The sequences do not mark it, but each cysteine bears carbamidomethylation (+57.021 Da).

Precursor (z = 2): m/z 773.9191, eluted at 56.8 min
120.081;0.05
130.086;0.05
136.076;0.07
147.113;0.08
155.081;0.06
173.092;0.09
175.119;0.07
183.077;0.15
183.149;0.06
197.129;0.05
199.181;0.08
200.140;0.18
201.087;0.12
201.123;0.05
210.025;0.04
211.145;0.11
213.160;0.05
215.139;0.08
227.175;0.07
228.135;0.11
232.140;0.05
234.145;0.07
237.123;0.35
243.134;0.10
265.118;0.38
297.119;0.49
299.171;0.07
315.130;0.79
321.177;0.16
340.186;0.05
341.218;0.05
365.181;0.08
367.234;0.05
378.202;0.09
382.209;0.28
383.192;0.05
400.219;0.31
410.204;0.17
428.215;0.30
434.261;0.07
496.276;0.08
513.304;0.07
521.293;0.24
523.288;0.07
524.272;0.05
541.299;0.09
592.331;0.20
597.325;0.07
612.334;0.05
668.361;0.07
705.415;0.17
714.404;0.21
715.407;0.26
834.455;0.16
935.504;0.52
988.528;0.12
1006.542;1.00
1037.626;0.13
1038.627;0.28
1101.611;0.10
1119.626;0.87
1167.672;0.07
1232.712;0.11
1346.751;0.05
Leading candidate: EANILATEIASLSSK
Assignment confidence: 0.99
Other contenders: none in contention
Elemental formula: C66H115N17O25
Error: -0.9 ppm
Explained intensity: 71%
Bond coverage: 13 of 14
Protein: Slr1033 protein (slr1033, P73143)
Protein positions: 328-342
Taxon: Synechocystis sp.
Observed mass: 1545.824 Da
Order taken from the database: E1-A2
Fragment matches: {"147.113": "y1", "234.145": "y2", "321.177": "y3", "434.261": "y4", "521.293": "y5", "592.331": "y6", "705.415": "y7", "834.455": "y8", "935.504": "y9", "1006.542": "y10", "1119.626": "y11", "1232.712": "y12", "1346.751": "y13", "201.087": "b2", "315.130": "b3", "428.215": "b4", "541.299": "b5", "612.334": "b6", "130.086": "y1-NH3", "988.528": "y10-H2O", "1101.611": "y11-H2O", "183.077": "b2-H2O", "297.119": "b3-H2O", "410.204": "b4-H2O", "523.288": "b5-H2O", "524.272": "b5-NH3", "173.092": "a2", "400.219": "a4", "513.304": "a5", "199.181": "internal-IL-CO", "200.140": "internal-NI-CO", "201.123": "internal-SL", "215.139": "internal-EI-CO", "227.175": "internal-IL", "228.135": "internal-NI", "243.134": "internal-EI", "299.171": "internal-ANI", "341.218": "internal-NIL"}

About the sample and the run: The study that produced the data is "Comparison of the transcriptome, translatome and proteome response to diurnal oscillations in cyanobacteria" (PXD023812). The sample derives from Synechocystis sp. PCC 6803 substr. GT-I. Recorded for this sample: strain: PCC 6803 substrain GT-I; material: cells; medium: BG-11; setting: turbidostat photobioreactor, artificial day-night light regime, 7% CO2. The enzyme used for digestion was trypsin. Fragmentation by HCD; spectra measured on Q Exactive HF.